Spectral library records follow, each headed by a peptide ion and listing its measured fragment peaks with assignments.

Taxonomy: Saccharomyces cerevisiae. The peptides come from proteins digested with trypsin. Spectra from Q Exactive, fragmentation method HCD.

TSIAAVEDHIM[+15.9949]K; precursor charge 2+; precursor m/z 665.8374
mass:143.082; rel:8; id:AA internal
mass:147.113; rel:9; id:y1
mass:157.133; rel:8; id:IA-CO internal
mass:161.092; rel:22; id:a2
mass:171.076; rel:10; id:b2-H2O
mass:173.129; rel:10
mass:185.129; rel:14; id:IA internal
mass:189.087; rel:53; id:b2
mass:256.166; rel:11; id:IAA internal
mass:272.161; rel:10; id:SIA internal
mass:284.161; rel:87; id:b3-H2O
mass:294.149; rel:17; id:y2
mass:302.171; rel:44; id:b3
mass:313.150; rel:14
mass:355.197; rel:10; id:b4-H2O
mass:373.209; rel:26; id:b4
mass:407.231; rel:13; id:y3
mass:426.235; rel:22; id:b5-H2O
mass:444.240; rel:10
mass:479.737; rel:15; id:y8++
mass:515.255; rel:21; id:y9++
mass:544.292; rel:25; id:y4
mass:571.799; rel:31; id:y10++
mass:623.280; rel:7
mass:633.840; rel:14; id:precursor-CH4SO++
mass:656.832; rel:8; id:precursor-H2O++
mass:659.319; rel:20; id:y5
mass:724.365; rel:17; id:y6-CH4SO
mass:736.360; rel:9
mass:770.345; rel:7; id:y6-H2O
mass:788.361; rel:46; id:y6
mass:823.431; rel:21; id:y7-CH4SO
mass:887.430; rel:66; id:y7
mass:894.468; rel:36; id:y8-CH4SO
mass:924.445; rel:7; id:b9
mass:958.467; rel:93; id:y8
mass:965.502; rel:39; id:y9-CH4SO
mass:1029.504; rel:100; id:y9
mass:1078.574; rel:7
mass:1142.581; rel:14; id:y10
Confidence: very strong, 99%

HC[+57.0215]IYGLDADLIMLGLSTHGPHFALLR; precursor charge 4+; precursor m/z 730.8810
mass:217.137; rel:10; id:IM-CO internal
mass:245.133; rel:7; id:IM internal
mass:302.098; rel:13; id:DAD internal
mass:310.213; rel:15
mass:436.242; rel:9
mass:439.256; rel:11
mass:523.225; rel:11; id:b9++
mass:524.297; rel:12; id:y9++
mass:554.283; rel:14
mass:574.247; rel:9; id:b4
mass:574.823; rel:9; id:y10++
mass:579.766; rel:12; id:b10++
mass:618.335; rel:18; id:y11++
mass:631.265; rel:10; id:b5
mass:636.307; rel:9; id:b11++
mass:648.320; rel:46
mass:667.368; rel:9
mass:674.880; rel:14; id:y12++
mass:703.389; rel:100; id:y13++
mass:744.350; rel:23; id:b6
mass:759.931; rel:67; id:y14++
mass:795.388; rel:28
mass:814.437; rel:10
mass:825.452; rel:80; id:y15++
mass:853.503; rel:13; id:y7
mass:859.378; rel:15; id:b7
mass:881.994; rel:28; id:y16++
mass:908.475; rel:16
mass:910.525; rel:28; id:y8
mass:938.537; rel:6; id:y17++
mass:1023.500; rel:27
mass:1045.441; rel:70; id:b9
mass:1048.618; rel:7
mass:1152.541; rel:27
mass:1158.527; rel:55; id:b10
mass:1235.664; rel:7; id:y11
mass:1265.628; rel:58
mass:1271.610; rel:14; id:b11
mass:1364.701; rel:6; id:b25-H2O++
mass:1402.643; rel:7; id:b12
Confidence: very strong, 99%

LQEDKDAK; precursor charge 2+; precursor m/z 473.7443
mass:70.066; rel:14
mass:84.045; rel:26; id:Imm-E-H2O
mass:84.082; rel:49; id:Imm-K-NH3
mass:86.097; rel:100; id:Imm-L/I
mass:87.056; rel:11
mass:88.040; rel:15; id:Imm-D
mass:101.072; rel:20; id:Imm-Q
mass:105.066; rel:61
mass:110.072; rel:25
mass:129.103; rel:68; id:y1-H2O
mass:130.086; rel:11; id:y1-NH3
mass:131.118; rel:31
mass:147.113; rel:27; id:y1
mass:181.061; rel:25
mass:199.072; rel:14
mass:216.098; rel:51
mass:218.150; rel:60; id:y2
mass:225.123; rel:13; id:b2-NH3
mass:242.150; rel:30; id:b2
mass:300.646; rel:10
mass:317.124; rel:13
mass:387.164; rel:18
mass:396.045; rel:26
mass:408.200; rel:21; id:y7-H2O++
mass:408.691; rel:24; id:y7-NH3++
mass:417.203; rel:12; id:y7++
mass:428.072; rel:21
mass:445.097; rel:10
mass:456.238; rel:14
mass:456.731; rel:14
mass:458.202; rel:19
mass:461.272; rel:10; id:y4
mass:463.229; rel:14
mass:465.723; rel:11
mass:529.238; rel:14
mass:643.285; rel:19
mass:687.327; rel:11; id:y6-H2O
mass:705.343; rel:43; id:y6
mass:729.340; rel:21; id:b6
mass:730.312; rel:69
Confidence: very strong, 99%